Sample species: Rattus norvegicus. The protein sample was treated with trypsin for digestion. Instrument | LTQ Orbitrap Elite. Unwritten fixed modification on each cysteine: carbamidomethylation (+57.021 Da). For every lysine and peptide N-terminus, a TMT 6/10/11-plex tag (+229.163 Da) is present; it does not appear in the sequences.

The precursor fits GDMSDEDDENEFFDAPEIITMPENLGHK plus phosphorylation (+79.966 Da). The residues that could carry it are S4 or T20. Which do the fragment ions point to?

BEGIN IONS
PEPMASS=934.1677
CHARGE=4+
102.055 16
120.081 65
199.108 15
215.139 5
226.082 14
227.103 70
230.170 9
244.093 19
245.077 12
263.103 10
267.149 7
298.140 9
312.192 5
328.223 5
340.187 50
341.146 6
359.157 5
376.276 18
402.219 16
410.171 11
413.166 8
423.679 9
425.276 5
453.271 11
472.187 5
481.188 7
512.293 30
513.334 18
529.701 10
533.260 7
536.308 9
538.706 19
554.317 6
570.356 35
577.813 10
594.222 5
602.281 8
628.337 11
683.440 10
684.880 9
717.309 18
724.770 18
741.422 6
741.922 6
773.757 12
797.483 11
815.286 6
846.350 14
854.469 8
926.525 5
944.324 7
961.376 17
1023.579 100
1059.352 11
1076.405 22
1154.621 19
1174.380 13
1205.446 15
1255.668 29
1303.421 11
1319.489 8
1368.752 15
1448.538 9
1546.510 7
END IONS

The site of modification is S4; the peptide is GDMS(ph)DEDDENEFFDAPEIITMPENLGHK. The modification must be on S4, not on T20, to fit b(8) at 1174.380, y(9) at 1255.668 and y(10) at 1368.752.

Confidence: secure
Ion assignments: y(7) 1023.58, int. PE 227.10, imm F 120.08, int. PEI 340.19, y(3) 570.36, y(7)²⁺ 512.29, y(9) 1255.67, b(8)-H3PO4 1076.41, int. EN 244.09, y(8) 1154.62, y(1) 376.28, y(2) 513.33, b(5)-H3PO4 717.31, b(7)-H3PO4 961.38, b(2) 402.22, imm E 102.06, b(9)-H3PO4 1205.45, y(10) 1368.75, int. PE-CO 199.11, b(6)-H3PO4 846.35, int. EN-H2O 226.08, b(8) 1174.38, int. DE 245.08, y(5) 797.48, y(9)²⁺ 628.34, int. FFD 410.17, int. PEII 453.27, b(9) 1303.42, b(7) 1059.35, int. FD 263.10, y(8)²⁺ 577.81, y(4) 683.44, b(11)-H3PO4 1448.54, y(10)²⁺ 684.88, int. APE 298.14, intact tag 230.17, int. DAPE 413.17, b(4)-H3PO4 602.28, y(13)²⁺ 854.47, b(10)-H3PO4 1319.49, b(6) 944.32, b(3) 533.26, b(11) 1546.51, int. PEN 341.15, y(11)²⁺ M+1 741.92, y(11)²⁺ 741.42, int. PEIIT 554.32, b(5) 815.29, int. MPEN 472.19, int. IIT 328.22, y(6) 926.53, int. IT 215.14